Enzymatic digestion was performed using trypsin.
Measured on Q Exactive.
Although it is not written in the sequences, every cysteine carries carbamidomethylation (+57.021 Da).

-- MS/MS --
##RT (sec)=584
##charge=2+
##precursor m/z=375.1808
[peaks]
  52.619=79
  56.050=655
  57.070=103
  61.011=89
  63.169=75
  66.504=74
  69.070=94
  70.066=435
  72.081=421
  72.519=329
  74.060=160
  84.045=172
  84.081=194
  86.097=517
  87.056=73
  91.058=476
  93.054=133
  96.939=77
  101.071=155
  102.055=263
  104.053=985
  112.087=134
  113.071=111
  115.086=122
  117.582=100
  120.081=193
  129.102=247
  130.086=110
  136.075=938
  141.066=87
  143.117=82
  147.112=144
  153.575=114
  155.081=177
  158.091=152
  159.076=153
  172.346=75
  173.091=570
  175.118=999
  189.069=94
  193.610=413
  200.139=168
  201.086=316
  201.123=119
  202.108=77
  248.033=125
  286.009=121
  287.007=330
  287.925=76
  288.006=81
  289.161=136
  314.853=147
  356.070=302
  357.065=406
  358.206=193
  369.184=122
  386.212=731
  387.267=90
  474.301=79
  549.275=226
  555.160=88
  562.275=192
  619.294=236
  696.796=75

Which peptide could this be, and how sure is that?
AEYPGGR
Match probability: 0.95

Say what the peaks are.
- y1, 175.118
- y3, 289.161
- y4, 386.212
- y4++, 193.610
- y5, 549.275
- b2, 201.086
- y1-NH3, 158.091
- y4-NH3, 369.184
- a2, 173.091
- Imm-P, 70.066
- Imm-E-H2O, 84.045
- Imm-E, 102.055
- Imm-R-NH3, 112.087
- Imm-Y, 136.075

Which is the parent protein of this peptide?
Probable endolytic peptidoglycan transglycosylase RlpA (rlpA, A0A0K2GDM7), residues 170 to 176.

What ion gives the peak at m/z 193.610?
The signal at m/z 193.610 is annotated y4++: the last 4 residues (PGGR), charge 2+.

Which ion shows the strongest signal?
Peak at m/z 175.118, assigned y1: the last residue (R), charge 1+.